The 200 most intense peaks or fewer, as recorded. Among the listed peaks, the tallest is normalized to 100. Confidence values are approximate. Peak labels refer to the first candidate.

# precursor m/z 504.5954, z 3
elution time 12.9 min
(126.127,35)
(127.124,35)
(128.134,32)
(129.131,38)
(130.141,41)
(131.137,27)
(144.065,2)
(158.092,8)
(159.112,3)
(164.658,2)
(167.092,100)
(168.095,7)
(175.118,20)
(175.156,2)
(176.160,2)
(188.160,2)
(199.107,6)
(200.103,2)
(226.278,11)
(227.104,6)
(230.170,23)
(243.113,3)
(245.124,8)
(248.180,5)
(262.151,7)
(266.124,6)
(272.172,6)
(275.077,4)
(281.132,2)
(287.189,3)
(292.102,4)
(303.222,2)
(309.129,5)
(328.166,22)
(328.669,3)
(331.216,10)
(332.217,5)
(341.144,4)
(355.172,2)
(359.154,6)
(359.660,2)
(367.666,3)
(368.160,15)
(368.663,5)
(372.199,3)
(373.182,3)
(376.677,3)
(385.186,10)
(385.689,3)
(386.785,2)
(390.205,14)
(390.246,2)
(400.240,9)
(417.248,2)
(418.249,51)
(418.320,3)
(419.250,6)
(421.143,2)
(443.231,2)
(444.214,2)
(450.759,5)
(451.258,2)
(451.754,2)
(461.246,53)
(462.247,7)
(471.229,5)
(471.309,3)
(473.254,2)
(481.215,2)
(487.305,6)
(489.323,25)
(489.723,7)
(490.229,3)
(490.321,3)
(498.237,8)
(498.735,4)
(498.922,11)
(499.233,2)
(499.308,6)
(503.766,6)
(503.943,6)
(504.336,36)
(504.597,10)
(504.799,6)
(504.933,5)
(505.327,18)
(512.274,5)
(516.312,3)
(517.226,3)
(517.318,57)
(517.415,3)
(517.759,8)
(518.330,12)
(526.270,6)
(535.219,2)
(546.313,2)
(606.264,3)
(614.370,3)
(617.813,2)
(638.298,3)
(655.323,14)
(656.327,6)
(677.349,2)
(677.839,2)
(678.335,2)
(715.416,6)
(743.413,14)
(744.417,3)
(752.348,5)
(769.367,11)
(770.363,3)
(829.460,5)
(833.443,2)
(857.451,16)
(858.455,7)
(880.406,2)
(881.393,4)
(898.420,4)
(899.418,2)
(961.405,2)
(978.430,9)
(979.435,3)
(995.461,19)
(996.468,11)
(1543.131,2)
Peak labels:
- reporter ion, 126.127
- reporter ion, 127.124
- reporter ion, 128.134
- reporter ion, 129.131
- reporter ion, 130.141
- reporter ion, 131.137
- y1-NH3, 158.092
- y1, 175.118
- internal PE-CO, 199.107
- internal AQ, 200.103
- internal PE, 227.104
- cleaved tag, 230.170
- y2-NH3, 245.124
- y2, 262.151
- internal H(+57.02)A, 266.124
- internal NH(+57.02)-CO, 281.132
- a1, 303.222
- internal NH(+57.02), 309.129
- y5(2+), 328.166
- y5(2+)+i, 328.669
- b1, 331.216
- b1+i, 332.217
- internal PEN, 341.144
- y3-H2O, 372.199
- y3-NH3, 373.182
- y6-NH3(2+), 376.677
- y6(2+), 385.186
- y6(2+)+i, 385.689
- y3, 390.205
- b2-H2O, 400.240
- b2, 418.249
- b2+i, 419.250
- y4-H2O, 443.231
- y4-NH3, 444.214
- y4, 461.246
- y4+i, 462.247
- internal H(+57.02)AQS, 481.215
- a3, 489.323
- y8-NH3(2+), 489.723
- y8-NH3(2+)+i, 490.229
- y8(2+), 498.237
- y8(2+)+i, 498.735
- prec-NH3(3+), 498.922
- y8(2+)+2i, 499.233
- b3-H2O, 499.308
- prec(3+), 504.597
- prec(3+)+i, 504.933
- b3, 517.318
- b7-NH3(2+), 517.759
- b7(2+), 526.270
- internal PENH(+57.02)A, 606.264
- b4, 614.370
- y5-NH3, 638.298
- y5, 655.323
- y5+i, 656.327
- a5, 715.416
- b5, 743.413
- b5+i, 744.417
- y6-NH3, 752.348
- y6, 769.367
- a6, 829.460
- b6, 857.451
- b6+i, 858.455
- y7-H2O, 880.406
- y7-NH3, 881.393
- y7, 898.420
- y7+i, 899.418
- y8-NH3, 978.430
- y8-NH3+i, 979.435
- y8, 995.461
- y8+i, 996.468
Leading candidate: (+229.16)-TSVPENH(+57.02)AQSR (prob. 90%)
Chemical formula: C59[13C]4H103N20[15N]O22
Calculated monoisotopic mass: 1510.7691 Da
Cleavages seen: 10 of 10
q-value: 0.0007
Source protein: Serine/arginine repetitive matrix protein 2 (SRRM2, Q9UQ35)
Protein positions: 2170-2180
Organism: Homo sapiens
Residues the ladder does not order: none

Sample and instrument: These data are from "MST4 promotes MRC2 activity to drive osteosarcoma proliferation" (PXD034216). The material is from Homo sapiens. The sample: strain: SaOS-2; material: osteosarcoma cells; tmt mix: MST4 overexpression and empty vector control, three replicates each. The proteins were cleaved with trypsin. Instrument: Orbitrap Fusion, HCD.